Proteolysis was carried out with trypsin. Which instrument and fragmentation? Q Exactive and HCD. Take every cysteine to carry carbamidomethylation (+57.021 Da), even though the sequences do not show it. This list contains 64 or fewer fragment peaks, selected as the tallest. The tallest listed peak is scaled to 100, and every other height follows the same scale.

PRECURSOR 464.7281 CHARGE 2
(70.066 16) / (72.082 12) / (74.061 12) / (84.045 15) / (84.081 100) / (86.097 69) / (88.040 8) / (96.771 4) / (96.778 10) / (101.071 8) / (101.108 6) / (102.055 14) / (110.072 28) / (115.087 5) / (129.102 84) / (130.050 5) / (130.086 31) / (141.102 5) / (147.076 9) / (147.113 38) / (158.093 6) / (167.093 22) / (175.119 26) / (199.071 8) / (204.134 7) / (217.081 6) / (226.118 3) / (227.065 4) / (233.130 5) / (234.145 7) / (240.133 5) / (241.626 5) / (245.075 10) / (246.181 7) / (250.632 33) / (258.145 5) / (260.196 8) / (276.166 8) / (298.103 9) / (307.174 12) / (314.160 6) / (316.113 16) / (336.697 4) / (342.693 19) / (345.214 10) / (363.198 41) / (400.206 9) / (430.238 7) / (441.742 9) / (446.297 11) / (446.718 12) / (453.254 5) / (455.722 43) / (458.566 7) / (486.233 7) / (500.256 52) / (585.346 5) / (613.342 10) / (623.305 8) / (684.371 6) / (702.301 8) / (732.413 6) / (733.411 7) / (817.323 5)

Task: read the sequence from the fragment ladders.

The precursor m/z of 464.7281 at charge 2+ translates to a neutral mass of 927.442 Da.

Beginning at water plus a proton (19.018), read the y ions from the C-terminus:
y1 175.119: +156.101 = R
y2 276.166: +101.047 = T
y3 363.198: +87.032 = S
y4 500.256: +137.058 = H
y5 613.342: +113.086 = L/I
y6 684.371: +71.029 = A
What remains between the final y ion and the whole peptide (MH+)? 244.08 = tentatively D + E, or M(+15.99) + P, order unknown

b ladder from the N-terminus, baseline proton = 1.007:
b2 245.075: +244.068 = tentatively D + E, order unknown
b3 316.113: +71.038 = A

From these steps alone: <gap 244.068>ALHSTR. Each L may be isoleucine.

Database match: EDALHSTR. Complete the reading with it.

244.068: ED, 244.070 by calculation
Total: 927.441 Da calculated, 927.442 Da from the precursor.

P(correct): 0.99
Labelled peaks: 74.06 is immonium T | 84.05 is immonium E-H2O | 86.10 is immonium L/I | 88.04 is immonium D | 102.06 is a1+ | 110.07 is immonium H | 158.09 is y1-NH3+ | 175.12 is y1+ | 217.08 is a2+ | 227.07 is b2-H2O+ | 241.63 is y4-H2O++ | 245.08 is b2+ | 250.63 is y4++ | 276.17 is y2+ | 298.10 is b3-H2O+ | 307.17 is y5++ | 316.11 is b3+ | 342.69 is y6++ | 363.20 is y3+ | 400.21 is y7++ | 455.72 is p-H2O++ | 500.26 is y4+ | 613.34 is y5+ | 684.37 is y6+